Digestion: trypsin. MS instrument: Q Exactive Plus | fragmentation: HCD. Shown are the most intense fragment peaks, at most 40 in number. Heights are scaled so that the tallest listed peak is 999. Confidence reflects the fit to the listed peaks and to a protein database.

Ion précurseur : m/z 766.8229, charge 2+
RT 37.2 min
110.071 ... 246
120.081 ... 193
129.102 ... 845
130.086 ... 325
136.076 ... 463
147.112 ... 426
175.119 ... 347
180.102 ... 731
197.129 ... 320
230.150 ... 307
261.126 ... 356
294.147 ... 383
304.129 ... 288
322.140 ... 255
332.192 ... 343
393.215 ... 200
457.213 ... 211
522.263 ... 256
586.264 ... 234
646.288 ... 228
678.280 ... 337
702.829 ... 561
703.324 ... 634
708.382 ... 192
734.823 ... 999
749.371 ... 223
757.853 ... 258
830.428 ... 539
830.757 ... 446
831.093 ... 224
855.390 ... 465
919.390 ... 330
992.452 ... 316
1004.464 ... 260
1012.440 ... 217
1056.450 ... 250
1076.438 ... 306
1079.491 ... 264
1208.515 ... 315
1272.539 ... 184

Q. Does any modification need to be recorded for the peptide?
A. Yes, modified as follows: oxidation on M2 and oxidation on M11.

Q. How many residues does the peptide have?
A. 12 residues long.

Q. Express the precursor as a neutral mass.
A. Result 1531.631 Da; calc: (m/z − 1.00728) × 2.

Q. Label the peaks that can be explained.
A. 147.112 = y1 +K, 294.147 = y2 +M(ox), 457.213 = y3 +Y, 586.264 = y4 +E, 919.390 = y7 +GFE, 1056.450 = y8 +H, 1272.539 = y10 +ES, 261.126 = b2 +LM(ox), 1076.438 = b9, 129.102 = y1-H2O, 130.086 = y1-NH3, 230.150 = y2-CH4SO, 393.215 = y3-CH4SO, 855.390 = y7-CH4SO, 992.452 = y8-CH4SO, 197.129 = b2-CH4SO, 1012.440 = b9-CH4SO, 734.823 = p-CH4SO(2+), 110.071 = imm(H), 120.081 = imm(F), 136.076 = imm(Y)

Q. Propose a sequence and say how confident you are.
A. LM(ox)ESHGFEEYM(ox)K, confident

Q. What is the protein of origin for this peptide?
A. Fatty acid-binding protein 5 (Fabp5, Q05816), residues 13 to 24.

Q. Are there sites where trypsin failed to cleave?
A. There are none.

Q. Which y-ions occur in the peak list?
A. y1, y2, y3, y4, y7, y8 and y10.

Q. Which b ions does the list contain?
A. b2 and b9.